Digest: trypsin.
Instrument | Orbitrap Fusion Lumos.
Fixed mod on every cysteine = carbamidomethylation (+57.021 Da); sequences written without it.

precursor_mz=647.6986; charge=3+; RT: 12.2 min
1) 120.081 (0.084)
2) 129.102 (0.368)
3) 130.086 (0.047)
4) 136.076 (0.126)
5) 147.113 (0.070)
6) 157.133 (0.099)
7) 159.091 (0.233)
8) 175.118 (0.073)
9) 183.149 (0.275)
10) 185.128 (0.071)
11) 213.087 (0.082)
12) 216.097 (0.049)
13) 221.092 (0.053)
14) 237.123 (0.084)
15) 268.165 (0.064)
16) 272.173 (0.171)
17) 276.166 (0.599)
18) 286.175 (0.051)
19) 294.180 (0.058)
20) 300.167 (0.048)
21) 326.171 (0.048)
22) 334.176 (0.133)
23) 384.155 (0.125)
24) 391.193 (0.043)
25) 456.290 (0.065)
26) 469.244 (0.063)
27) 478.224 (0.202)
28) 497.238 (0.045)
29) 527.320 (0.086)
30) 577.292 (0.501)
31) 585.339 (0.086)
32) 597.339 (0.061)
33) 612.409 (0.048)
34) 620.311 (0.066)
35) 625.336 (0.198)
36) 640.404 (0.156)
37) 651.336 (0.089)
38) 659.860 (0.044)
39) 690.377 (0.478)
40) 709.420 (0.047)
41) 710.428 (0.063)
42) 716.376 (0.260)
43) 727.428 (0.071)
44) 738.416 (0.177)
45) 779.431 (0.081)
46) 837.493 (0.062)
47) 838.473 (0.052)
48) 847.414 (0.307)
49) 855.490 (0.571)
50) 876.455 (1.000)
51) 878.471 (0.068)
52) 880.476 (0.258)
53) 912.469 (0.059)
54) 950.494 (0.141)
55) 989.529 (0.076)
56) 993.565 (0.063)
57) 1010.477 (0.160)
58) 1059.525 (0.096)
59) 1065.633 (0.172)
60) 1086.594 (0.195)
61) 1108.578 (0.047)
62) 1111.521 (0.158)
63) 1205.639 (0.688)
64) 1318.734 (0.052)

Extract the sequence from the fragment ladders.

The precursor ion at m/z 647.6986 carries charge 3+, so its neutral mass is 1940.074 Da.

Starting from water plus a proton (19.018), the y series reads from the C-terminus:
y1 175.118: +156.100 = R
y2 276.166: +101.048 = T
y3 391.193: +115.027 = D
y4 478.224: +87.031 = S
y5 577.292: +99.068 = V
y6 690.377: +113.085 = L/I
y7 876.455: +186.078 = W
y8 989.529: +113.074 = L/I
y9 1086.594: +97.065 = P
Going from the last y ion to the whole peptide (MH+): 854.49 = an unresolved gap

b series, N-terminal end first, starting from the mass of a proton (1.007):
b? 527.320: +526.313 = an unresolved gap
b? 640.404: +113.084 = L/I
b? 727.428: +87.024 = S
b? 855.490: +128.062 = Q
b? 1065.633: +210.143 = a gap (could be L/I + P, in either order)

What the steps support is [gap 526.313]LSQPLWLVSDTR; they leave the rest open. I and L are not distinguished.

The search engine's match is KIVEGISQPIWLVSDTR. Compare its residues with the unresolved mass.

Gap 526.313 -> KIVEG (526.311)
Calculated mass 1940.073 Da; observed 1940.074 Da.

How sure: near certain
Peak identities: imm W at 159.09, y1 at 175.12, int(SQ) at 216.10, int(IW-CO) at 272.17, y2 at 276.17, int(IW) at 300.17, y3 at 391.19, y4 at 478.22, b5 at 527.32, y5 at 577.29, a6 at 612.41, b6 at 640.40, y11(2+) at 651.34, y6 at 690.38, b7-H2O at 709.42, b7 at 727.43, b8-H2O at 837.49, b8-NH3 at 838.47, b8 at 855.49, y7 at 876.46, y8 at 989.53, b10 at 1065.63, y9 at 1086.59